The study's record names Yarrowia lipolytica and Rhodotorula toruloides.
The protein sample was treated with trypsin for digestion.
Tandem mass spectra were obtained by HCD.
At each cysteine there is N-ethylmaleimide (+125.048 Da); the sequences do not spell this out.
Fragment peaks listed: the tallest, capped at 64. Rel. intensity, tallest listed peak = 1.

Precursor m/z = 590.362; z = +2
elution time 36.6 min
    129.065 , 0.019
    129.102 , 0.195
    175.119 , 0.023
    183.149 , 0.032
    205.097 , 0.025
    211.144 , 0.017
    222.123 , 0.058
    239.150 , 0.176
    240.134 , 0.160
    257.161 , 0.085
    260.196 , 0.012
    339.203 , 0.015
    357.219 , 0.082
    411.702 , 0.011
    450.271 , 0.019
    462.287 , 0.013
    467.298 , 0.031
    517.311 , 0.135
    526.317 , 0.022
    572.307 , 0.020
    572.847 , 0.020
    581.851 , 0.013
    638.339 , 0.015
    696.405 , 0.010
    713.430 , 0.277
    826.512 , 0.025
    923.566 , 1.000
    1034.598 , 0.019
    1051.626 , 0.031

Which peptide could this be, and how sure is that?
KQPIPVTIQR
How sure: 99%

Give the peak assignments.
175.119,y(1)
517.311,y(4)
713.430,y(6)
357.219,y(6)^2
826.512,y(7)
923.566,y(8)
462.287,y(8)^2
1051.626,y(9)
526.317,y(9)^2
257.161,b(2)
467.298,b(4)
696.405,y(6)-NH3
1034.598,y(9)-NH3
239.150,b(2)-H2O
240.134,b(2)-NH3
450.271,b(4)-NH3
581.851,prec-NH3^2
183.149,int. PI-CO
211.144,int. PI
339.203,int. QPI

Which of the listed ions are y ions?
y1, y4, y6, y7, y8 and y9.

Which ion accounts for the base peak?
m/z 923.566: y(8), the last 8 residues (PIPVTIQR), charge 1+.

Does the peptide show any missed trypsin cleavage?
1: after K1.